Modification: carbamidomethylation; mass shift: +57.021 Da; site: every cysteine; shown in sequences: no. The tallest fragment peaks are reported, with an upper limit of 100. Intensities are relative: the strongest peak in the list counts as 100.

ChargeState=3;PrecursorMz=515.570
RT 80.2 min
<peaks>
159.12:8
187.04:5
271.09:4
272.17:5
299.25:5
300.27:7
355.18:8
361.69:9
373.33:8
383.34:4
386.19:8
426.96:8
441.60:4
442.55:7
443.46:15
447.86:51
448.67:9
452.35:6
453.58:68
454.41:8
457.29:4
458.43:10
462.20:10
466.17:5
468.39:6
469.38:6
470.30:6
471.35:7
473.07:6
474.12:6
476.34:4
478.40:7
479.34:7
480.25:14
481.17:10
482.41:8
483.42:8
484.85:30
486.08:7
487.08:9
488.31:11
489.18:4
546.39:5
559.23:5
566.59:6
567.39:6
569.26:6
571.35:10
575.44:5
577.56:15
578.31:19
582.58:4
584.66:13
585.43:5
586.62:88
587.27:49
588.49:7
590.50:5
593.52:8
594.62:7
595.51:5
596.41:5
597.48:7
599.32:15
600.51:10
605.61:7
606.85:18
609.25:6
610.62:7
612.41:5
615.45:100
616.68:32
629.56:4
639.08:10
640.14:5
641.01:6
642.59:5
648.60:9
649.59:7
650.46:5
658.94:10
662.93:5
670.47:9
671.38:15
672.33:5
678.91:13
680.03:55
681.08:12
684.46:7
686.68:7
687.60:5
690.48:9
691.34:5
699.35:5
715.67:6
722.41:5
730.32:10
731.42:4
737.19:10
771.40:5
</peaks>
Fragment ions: imm. W (159.12); b2 (187.04); y2 (299.25); b3 (373.33); y7++ (443.46); y10+++ (453.58); y3 (462.20); b4 (559.23); y9++ (586.62); y4 (599.32); y5 (670.47); y10++ (680.03); y11++ (737.19); y6 (771.40)
Potential peptides:
#1 ADWWTNTAHYNR[Label:13C(6)15N(4)]	0.99
Modifications: a heavy SILAC label on R12; Chemical formula: C63[13C]6H91N17[15N]4O20; Bond coverage: 10 of 11; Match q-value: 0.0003; From protein: Pre-mRNA-processing-splicing factor 8 (PRPF8, Q6P2Q9); Position in protein: 747-758; Organism: Homo sapiens

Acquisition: The sample is from Homo sapiens. The sample: strain: RPE-1; material: cell lysate; extract: GFP nanotrap immunoprecipitation; silac channels: GFP (light), GFP-SNX3 (medium), GFP-SNX12 (heavy). The protease here was trypsin. The peptide ions were fragmented by CID; the mass spectrometer was LTQ Orbitrap Velos. Expect fragment mass errors of up to 0.5 m/z.